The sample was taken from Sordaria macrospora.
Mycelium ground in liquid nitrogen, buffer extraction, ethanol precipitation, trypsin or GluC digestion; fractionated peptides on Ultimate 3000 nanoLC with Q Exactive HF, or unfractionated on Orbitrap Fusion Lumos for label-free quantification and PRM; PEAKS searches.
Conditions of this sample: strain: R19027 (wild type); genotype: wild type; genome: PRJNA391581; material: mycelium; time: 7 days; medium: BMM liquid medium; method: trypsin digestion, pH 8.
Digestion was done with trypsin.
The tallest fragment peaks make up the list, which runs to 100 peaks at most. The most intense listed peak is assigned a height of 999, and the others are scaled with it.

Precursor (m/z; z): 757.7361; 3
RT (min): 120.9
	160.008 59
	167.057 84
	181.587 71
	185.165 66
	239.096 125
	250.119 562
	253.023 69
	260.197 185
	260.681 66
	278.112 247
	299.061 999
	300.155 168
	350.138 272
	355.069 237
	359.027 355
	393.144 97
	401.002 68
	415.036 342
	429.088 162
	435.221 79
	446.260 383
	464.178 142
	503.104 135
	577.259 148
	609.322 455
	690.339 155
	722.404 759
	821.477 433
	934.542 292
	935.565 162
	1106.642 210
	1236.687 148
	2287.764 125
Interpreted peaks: {"260.197": "y2", "446.260": "y4", "609.322": "y5", "722.404": "y6", "821.477": "y7", "1106.642": "y10", "278.112": "b2", "393.144": "b3", "464.178": "b4", "577.259": "b5", "690.339": "b6", "250.119": "a2", "300.155": "int. DAL"}
Peptide call: NYDALLFAQETALVLYGELK
Certainty: 99%
Modifications: none
Chemical formula: C106H163N23O32
Calculated monoisotopic mass: 2270.1835 Da
Precursor error: +1.3 ppm
Bond coverage: 11 of 19
From protein: asparagine--tRNA ligase (SMACR_02218, A0A8S8ZUV0)
Species: Sordaria macrospora
Precursor neutral mass: 2270.186 Da
Residues whose order the peaks leave open: N1-Y2, F7-E10, T11-L13, G17-E18, L19-K20